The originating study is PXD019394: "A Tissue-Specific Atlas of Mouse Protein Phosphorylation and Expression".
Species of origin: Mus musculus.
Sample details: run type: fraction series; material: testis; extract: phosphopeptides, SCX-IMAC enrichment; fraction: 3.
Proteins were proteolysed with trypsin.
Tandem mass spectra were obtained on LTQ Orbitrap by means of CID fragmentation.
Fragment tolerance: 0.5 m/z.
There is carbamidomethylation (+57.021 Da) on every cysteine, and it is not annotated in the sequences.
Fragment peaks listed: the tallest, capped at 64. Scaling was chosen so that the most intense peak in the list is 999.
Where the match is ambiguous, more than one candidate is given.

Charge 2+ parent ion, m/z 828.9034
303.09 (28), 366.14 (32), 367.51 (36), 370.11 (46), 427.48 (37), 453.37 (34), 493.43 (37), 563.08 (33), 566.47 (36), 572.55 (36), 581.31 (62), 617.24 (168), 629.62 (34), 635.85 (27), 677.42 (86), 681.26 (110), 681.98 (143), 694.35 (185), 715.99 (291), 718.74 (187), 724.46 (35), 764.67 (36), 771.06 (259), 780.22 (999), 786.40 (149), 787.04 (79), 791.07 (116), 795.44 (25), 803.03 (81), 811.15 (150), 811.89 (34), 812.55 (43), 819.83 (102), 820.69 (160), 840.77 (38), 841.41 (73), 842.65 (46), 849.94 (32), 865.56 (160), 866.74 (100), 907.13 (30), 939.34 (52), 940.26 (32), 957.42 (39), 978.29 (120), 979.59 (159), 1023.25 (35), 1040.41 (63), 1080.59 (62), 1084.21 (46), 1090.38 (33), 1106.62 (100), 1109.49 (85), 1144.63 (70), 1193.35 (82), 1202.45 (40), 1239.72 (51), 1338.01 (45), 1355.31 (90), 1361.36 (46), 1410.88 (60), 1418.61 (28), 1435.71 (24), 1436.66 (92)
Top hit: AGS(+79.97)PASQLFTSNLVGK
Conf.: 99%
Lower-ranked matches: n/a
Mods: phosphorylation on S3 | Molecular formula: C69H114N19O26P | Monoisotopic mass: 1655.7920 Da | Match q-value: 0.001 | Protein: Tudor domain-containing protein 5 (Tdrd5, Q5VCS6) | Species: Mus musculus | Observed mass: 1655.792 Da | Residues the ladder does not order: A1-S3, P4-A5, S11-L13, V14-K16
Annotated peaks: 780.22 = parent-H3PO4++, 715.99 = y14-H3PO4++, 694.35 = b8-H3PO4, 617.24 = y6, 820.69 = parent-NH3++, 865.56 = y8, 978.29 = y9, 681.26 = y13++, 819.83 = parent-H2O++, 866.74 = y8 M+1, 1106.62 = y10, 1436.66 = b14-NH3, 1109.49 = b11-H2O, 1193.35 = y11, 841.41 = b9-H3PO4, 1040.41 = b10, 581.31 = b7-H3PO4, 939.34 = b9, 1023.25 = b10-NH3, 453.37 = b6-H3PO4, 366.14 = b5-H3PO4, 940.26 = b9 M+1, 303.09 = y3, 1435.71 = b14-H2O